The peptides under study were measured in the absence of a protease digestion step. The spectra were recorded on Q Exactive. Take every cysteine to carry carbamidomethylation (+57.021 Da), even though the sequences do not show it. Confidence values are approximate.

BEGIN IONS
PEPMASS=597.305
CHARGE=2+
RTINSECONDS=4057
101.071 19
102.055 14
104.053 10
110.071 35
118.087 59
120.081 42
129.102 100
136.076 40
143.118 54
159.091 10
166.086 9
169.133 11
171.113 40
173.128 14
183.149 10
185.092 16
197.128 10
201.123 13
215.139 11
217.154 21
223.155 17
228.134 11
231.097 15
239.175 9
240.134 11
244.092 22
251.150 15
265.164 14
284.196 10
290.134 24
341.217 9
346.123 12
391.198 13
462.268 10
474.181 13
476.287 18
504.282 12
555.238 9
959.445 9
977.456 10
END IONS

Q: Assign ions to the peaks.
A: y1 (118.087) | a2 (143.118) | imm. Y (136.076) | b2 (171.113) | y2 (217.154) | imm. Q (101.071) | a5 (476.287) | imm. E (102.055) | internal TEDQ (474.181) | b5 (504.282) | internal TED (346.123) | b9 (977.456) | b3 (284.196) | b4 (341.217) | b9-18 (959.445)

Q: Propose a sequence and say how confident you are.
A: GILGYTEDQVV [99%]

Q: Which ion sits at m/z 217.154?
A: m/z 217.154 is assigned as y2, that is, the last 2 residues (VV), charge 1+.